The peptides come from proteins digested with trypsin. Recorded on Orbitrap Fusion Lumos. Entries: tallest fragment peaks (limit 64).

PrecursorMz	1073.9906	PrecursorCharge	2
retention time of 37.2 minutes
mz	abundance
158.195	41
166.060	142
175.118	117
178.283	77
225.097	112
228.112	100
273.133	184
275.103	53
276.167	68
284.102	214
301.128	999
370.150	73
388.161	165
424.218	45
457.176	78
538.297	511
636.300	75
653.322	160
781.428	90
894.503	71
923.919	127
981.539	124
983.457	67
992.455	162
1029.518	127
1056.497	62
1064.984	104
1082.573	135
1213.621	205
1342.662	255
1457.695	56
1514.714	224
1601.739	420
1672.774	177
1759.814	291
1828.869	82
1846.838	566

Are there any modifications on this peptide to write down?
Negative.

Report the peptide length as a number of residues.
It has 19 residues.

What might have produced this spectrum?
YHSSASGDEMTSLKDYVTR (99%)

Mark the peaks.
{"y1": 175.12, "internal HS": 225.10, "a2": 273.13, "y2": 276.17, "b2": 301.13, "b3-H2O": 370.15, "b3": 388.16, "b4-H2O": 457.18, "y4": 538.30, "y5-NH3": 636.30, "y5": 653.32, "y6": 781.43, "y7": 894.50, "y17++": 923.92, "y8": 981.54, "y18-H2O++": 983.46, "y18++": 992.46, "prec-H2O++": 1064.98, "y9": 1082.57, "y10": 1213.62, "y11": 1342.66, "y12": 1457.70, "y13": 1514.71, "y14": 1601.74, "y15": 1672.77, "y16": 1759.81, "y17": 1846.84}

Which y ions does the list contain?
y1, y2, y4, y5, y6, y7, y8, y9, y10, y11, y12, y13, y14, y15, y16, y17 and y18.

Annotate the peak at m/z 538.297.
m/z 538.297 is assigned as y4, that is, the last 4 residues (YVTR), charge 1+.